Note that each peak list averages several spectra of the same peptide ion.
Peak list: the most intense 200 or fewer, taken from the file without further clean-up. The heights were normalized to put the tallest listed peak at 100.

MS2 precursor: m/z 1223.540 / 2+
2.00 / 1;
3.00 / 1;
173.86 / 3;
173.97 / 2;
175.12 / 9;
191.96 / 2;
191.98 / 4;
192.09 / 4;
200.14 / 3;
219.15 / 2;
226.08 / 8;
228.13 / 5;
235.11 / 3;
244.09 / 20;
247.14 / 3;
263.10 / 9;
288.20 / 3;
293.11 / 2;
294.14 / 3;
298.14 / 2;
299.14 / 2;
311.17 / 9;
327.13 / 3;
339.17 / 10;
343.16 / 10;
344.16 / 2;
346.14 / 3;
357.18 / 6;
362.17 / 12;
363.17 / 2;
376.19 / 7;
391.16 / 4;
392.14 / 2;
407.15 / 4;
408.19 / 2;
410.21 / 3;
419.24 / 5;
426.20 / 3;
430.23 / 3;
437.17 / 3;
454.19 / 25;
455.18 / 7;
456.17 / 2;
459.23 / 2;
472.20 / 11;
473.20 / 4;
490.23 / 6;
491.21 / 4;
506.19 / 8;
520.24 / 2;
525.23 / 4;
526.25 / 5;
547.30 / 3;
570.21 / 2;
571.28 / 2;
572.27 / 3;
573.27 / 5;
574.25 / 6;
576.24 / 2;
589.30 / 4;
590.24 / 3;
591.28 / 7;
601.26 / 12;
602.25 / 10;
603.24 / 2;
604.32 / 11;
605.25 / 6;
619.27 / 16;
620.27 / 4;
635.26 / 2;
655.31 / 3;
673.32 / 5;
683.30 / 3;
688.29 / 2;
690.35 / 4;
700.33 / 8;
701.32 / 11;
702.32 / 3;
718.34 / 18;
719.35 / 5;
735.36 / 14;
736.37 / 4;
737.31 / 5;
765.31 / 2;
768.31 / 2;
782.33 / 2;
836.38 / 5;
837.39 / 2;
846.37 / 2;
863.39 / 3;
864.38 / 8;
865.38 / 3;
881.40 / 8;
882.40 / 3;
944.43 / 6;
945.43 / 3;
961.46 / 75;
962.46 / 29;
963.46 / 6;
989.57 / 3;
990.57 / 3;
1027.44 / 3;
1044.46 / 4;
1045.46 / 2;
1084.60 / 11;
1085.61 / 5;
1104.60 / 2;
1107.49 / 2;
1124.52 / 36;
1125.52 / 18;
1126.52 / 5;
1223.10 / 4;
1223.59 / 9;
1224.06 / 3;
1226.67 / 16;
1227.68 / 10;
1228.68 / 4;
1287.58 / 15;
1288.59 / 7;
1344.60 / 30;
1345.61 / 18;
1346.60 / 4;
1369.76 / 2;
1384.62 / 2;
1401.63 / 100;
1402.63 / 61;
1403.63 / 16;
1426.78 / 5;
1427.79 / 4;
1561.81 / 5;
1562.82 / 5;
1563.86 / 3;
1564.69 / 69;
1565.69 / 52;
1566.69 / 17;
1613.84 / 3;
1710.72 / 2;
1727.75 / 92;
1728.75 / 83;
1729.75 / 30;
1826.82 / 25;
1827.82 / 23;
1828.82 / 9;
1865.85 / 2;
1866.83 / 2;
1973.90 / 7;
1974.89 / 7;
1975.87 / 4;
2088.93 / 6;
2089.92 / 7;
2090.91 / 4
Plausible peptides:
#1 EN[Deamidated]IDFVYYGGYYPEMGQMLR (confidence 99%)
Modified residues: deamidation on N2; Chemical formula: C112H156N24O34S2; Monoisotopic mass: 2445.0657 Da; Explained intensity: 70%; Cleavages seen: 16 of 19; Residues whose order the peaks leave open: E1-I3, P13-E14
Fragment assignments: 1401.63 y12; 1727.75 y14; 1728.75 y14 iso1; 961.46 y8; 1564.69 y13; 1402.63 y12 iso1; 1565.69 y13 iso1; 1124.52 y9; 1729.75 y14 iso2; 1344.60 y11; 962.46 y8 iso1; 1826.82 y15; 1827.82 y15 iso1; 1345.61 y11 iso1; 1125.52 y9 iso1; 718.34 y6-NH3; 1566.69 y13 iso2; 1403.63 y12 iso2; 1287.58 y10; 735.36 y6; 362.17 internal-DFV; 701.32 y12(2+); 604.32 y5; 602.25 b5-H2O; 1828.82 y15 iso2; 175.12 y1; 263.10 internal-DF; 1973.90 y16; 1974.89 y16 iso1; 2089.92 y17 iso1; 1288.59 y10 iso1; 376.19 internal-IDF; 963.46 y8 iso2; 2088.93 y17; 944.43 y8-NH3; 573.27 internal-FVYY; 1126.52 y9 iso2; 719.35 y6-NH3 iso1; 419.24 y3; 491.21 internal-N[Deamidated]IDF; 736.37 y6 iso1; 525.23 internal-DFVY; 2090.91 y17 iso2; 1975.87 y16 iso2; 1346.60 y11 iso2; 247.14 internal-FV; 327.13 internal-YY; 1027.44 b8-H2O; 288.20 y2; 235.11 internal-DF-CO; 945.43 y8-NH3 iso1; 547.30 y4; 426.20 internal-VYY; 410.21 internal-FVY; 219.15 internal-FV-CO; 363.17 internal-DFV iso1; 299.14 internal-YY-CO; 1710.72 y14-NH3; 1107.49 y9-NH3

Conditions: Taxonomy: Escherichia coli. Fragmentation | HCD.